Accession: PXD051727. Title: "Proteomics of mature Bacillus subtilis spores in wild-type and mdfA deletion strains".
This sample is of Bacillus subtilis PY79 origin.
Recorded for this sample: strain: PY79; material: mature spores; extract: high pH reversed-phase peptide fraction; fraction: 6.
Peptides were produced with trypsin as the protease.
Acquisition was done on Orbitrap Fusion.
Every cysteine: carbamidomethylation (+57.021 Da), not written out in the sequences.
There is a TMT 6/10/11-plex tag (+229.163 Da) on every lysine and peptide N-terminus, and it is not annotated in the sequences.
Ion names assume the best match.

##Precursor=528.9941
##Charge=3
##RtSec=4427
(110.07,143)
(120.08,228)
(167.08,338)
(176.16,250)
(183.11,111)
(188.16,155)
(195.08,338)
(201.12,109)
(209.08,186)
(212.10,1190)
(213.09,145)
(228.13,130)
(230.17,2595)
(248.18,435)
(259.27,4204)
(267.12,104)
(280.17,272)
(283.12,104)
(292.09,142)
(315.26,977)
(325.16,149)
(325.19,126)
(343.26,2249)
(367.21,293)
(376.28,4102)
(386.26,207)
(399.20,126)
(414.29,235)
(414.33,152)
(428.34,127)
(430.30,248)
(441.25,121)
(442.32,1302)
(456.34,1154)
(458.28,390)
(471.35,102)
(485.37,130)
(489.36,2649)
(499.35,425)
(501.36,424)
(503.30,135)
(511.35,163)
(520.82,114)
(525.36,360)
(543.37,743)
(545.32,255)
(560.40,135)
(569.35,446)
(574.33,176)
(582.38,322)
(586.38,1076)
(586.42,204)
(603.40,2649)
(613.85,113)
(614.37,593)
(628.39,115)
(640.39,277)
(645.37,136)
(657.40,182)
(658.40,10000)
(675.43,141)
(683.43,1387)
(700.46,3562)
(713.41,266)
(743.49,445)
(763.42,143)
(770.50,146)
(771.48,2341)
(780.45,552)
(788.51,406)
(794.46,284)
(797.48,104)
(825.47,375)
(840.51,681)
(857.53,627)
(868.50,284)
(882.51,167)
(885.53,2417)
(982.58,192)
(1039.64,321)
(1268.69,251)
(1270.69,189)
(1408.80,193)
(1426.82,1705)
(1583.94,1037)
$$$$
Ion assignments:
* 183.11 = int. LS-H2O
* 201.12 = int. LS
* 212.10 = int. NP
* 228.13 = int. LN
* 230.17 = cleaved tag
* 315.26 = a1
* 325.19 = int. LNP
* 343.26 = b1
* 376.28 = y1
* 428.34 = a2
* 456.34 = b2
* 471.35 = y2-H2O
* 489.36 = y2
* 525.36 = b3-H2O
* 543.37 = b3
* 586.38 = y3-NH3
* 603.40 = y3
* 640.39 = b4-H2O
* 658.40 = b4
* 683.43 = y4-NH3
* 700.46 = y4
* 743.49 = a5
* 771.48 = b5
* 797.48 = y5-NH3
* 857.53 = a6
* 868.50 = b6-NH3
* 885.53 = b6
* 982.58 = b7
Sequences that fit: {"ILSDLNPNIK": "99%"}
Modified residues: only the fixed ones
Formula: C66[13C]8H127N15[15N]2O20
Matched intensity: 67%
Protein match: Uncharacterized protein YxkC (yxkC, P94356)
Protein's organism: Bacillus subtilis
Measured neutral mass: 1583.960 Da